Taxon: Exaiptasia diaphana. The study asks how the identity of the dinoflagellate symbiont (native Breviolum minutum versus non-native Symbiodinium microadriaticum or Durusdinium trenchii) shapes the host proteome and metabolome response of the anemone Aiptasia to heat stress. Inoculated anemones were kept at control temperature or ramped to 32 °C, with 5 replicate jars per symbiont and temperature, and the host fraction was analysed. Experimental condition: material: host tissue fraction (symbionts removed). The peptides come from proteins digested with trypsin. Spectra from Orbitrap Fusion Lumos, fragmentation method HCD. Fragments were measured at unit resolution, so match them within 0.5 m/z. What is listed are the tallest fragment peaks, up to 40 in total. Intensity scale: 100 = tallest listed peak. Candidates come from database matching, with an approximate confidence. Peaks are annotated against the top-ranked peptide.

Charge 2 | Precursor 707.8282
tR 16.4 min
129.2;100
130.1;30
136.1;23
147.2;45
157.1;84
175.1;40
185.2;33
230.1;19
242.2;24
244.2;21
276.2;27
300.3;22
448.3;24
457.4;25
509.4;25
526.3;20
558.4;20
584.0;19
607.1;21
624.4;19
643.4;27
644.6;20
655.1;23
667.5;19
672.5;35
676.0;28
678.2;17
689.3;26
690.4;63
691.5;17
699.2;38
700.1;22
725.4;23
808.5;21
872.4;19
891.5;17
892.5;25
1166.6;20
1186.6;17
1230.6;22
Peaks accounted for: y1 at 147.2 | y4 at 509.4 | y5 at 624.4 | y6 at 725.4 | y7 at 872.4 | y9(2+) at 558.4 | y10 at 1230.6 | y11(2+) at 672.5 | b2 at 185.2 | b3 at 300.3 | b6 at 690.4 | y1-18 at 129.2 | b5-17 at 526.3 | a2 at 157.1 | p-18(2+) at 699.2 | b6 13C at 691.5
Leading candidate: ALDNEM[Oxidation]TDSFKK
Certainty: confident, 99%
Not ruled out: -
Formula: C59H95N15O23S
Matched intensity: 51%
Bond coverage: 8 of 11
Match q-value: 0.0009
Observed mass: 1413.642 Da